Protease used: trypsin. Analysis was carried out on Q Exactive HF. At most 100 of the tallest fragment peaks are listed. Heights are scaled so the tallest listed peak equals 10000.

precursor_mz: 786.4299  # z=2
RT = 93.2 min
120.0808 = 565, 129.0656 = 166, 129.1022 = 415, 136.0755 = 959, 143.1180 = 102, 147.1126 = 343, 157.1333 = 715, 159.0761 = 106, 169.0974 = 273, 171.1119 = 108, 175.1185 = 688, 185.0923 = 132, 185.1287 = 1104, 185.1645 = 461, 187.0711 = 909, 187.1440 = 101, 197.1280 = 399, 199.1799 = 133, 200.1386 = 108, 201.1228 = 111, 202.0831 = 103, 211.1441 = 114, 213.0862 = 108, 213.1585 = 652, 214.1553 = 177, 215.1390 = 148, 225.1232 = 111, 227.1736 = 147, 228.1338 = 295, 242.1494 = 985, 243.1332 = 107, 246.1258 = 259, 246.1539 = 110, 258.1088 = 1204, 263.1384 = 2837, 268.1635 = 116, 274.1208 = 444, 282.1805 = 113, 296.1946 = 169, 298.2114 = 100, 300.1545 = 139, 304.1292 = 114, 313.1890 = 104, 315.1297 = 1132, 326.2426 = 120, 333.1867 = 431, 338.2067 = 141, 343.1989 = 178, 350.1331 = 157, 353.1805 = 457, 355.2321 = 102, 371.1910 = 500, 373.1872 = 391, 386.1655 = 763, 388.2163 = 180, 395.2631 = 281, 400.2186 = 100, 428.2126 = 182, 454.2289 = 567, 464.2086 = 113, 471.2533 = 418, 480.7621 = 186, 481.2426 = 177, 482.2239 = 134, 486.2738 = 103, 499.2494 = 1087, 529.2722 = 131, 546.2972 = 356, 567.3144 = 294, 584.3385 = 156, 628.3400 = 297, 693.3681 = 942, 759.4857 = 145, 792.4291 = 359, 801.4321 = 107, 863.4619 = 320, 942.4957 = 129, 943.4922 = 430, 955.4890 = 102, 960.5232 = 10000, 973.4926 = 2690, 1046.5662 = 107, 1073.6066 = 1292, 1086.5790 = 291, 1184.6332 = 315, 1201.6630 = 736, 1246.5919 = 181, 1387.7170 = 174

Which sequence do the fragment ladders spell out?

The neutral mass of the precursor (m/z 786.4299, 2+) is 1570.845 Da.

y ladder from the C-terminus, baseline water + proton = 19.018:
y1 175.1185: +156.1007 = R
y2 246.1539: +71.0354 = A
y3 333.1867: +87.0328 = S
y5 546.2972: +213.1105 = tentatively G + R, or N + V, order unknown
y6 693.3681: +147.0709 = F
y7 792.4291: +99.0610 = V
y8 863.4619: +71.0328 = A
y9 960.5232: +97.0613 = P
y10 1073.6066: +113.0834 = L/I
y11 1201.6630: +128.0564 = Q
y13 1387.7170: +186.0540 = tentatively A + D, or E + G, order unknown
Difference between MH+ and the last y ion: 184.14 = tentatively A + L/I, order unknown

b-ion series, N-terminus onward, starting at 1.007 (a proton):
b2 185.1287: +184.1214 = tentatively A + L/I, order unknown
b3 242.1494: +57.0207 = G
b4 371.1910: +129.0416 = E
b5 499.2494: +128.0584 = Q

These steps get as far as <184.1214>GEQLPAVF<213.1105>SAR, leaving the gaps open. Read L as L or I.

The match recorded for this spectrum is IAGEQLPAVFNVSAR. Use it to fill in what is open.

The gap of 184.1214 is IA, calculated 184.121.
The gap of 213.1105 is NV, calculated 213.111.
The peptide's calculated mass is 1570.847 Da.

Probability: 99%
Labelled peaks: 120.0808 is Imm-F | 129.0656 is internal-AG | 143.1180 is internal-AV-CO | 157.1333 is a2 | 159.0761 is internal-SA | 169.0974 is internal-PA | 171.1119 is internal-AV | 175.1185 is y1 | 185.1287 is b2 | 187.0711 is internal-GE | 211.1441 is internal-LP | 214.1553 is a3 | 242.1494 is b3 | 246.1539 is y2 | 258.1088 is internal-EQ | 268.1635 is internal-PAV | 282.1805 is internal-LPA | 315.1297 is internal-GEQ | 333.1867 is y3 | 343.1989 is a4 | 353.1805 is b4-H2O | 371.1910 is b4 | 386.1655 is internal-AGEQ | 428.2126 is internal-GEQL | 471.2533 is a5 | 480.7621 is y9++ | 481.2426 is b5-H2O | 482.2239 is b5-NH3 | 499.2494 is b5 | 529.2722 is y5-NH3 | 546.2972 is y5 | 628.3400 is internal-PAVFNV | 693.3681 is y6 | 792.4291 is y7 | 863.4619 is y8 | 943.4922 is y9-NH3 | 960.5232 is y9 | 1073.6066 is y10 | 1184.6332 is y11-NH3 | 1201.6630 is y11 | 1387.7170 is y13